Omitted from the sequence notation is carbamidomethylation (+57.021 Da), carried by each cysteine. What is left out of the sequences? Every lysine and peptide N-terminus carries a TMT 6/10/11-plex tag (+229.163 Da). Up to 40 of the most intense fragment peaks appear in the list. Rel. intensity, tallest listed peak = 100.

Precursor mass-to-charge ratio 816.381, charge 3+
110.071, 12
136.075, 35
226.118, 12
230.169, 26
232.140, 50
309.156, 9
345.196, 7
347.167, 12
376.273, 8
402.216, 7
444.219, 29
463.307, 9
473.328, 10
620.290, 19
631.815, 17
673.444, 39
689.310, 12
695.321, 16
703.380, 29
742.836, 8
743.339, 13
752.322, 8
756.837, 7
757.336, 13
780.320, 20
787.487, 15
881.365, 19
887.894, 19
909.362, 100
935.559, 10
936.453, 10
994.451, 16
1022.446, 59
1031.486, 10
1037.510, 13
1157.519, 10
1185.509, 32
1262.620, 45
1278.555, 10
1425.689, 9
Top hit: DMGSCEIYPQTIQHNPN[+0.9840]GR
Match confidence: very strong, 98%
Formula: C99[13C]4H160N29[15N]O35S2 | Calculated mass: 2446.1208 Da | Intensity explained: 70% | Bond coverage: 11 of 18 | Source protein: Coatomer subunit beta' (COPB2, A0ABI7XSD1) | Residues the ladder does not order: M2-S4, P9-Q10, T11-Q13, H14-N15, G18-R19
Peaks accounted for: 909.362 is b6, 1022.446 is b7, 232.140 is y2, 1262.620 is y11, 136.075 is Imm-Y, 1185.509 is b8, 444.219 is y4, 230.169 is whole tag, 780.320 is b5, 620.290 is b4, 881.365 is a6, 631.815 is y11++, 695.321 is y6, 994.451 is a7, 1037.510 is y9, 226.118 is internal PQ, 347.167 is y3, 110.071 is Imm-H, 1157.519 is a8, 1425.689 is y12, 752.322 is a5, 345.196 is b1

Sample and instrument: The biological source of the sample is Felis catus. Sample details: material: kidney cortex. The proteins underwent trypsin digestion. Instrument | Orbitrap Fusion Lumos.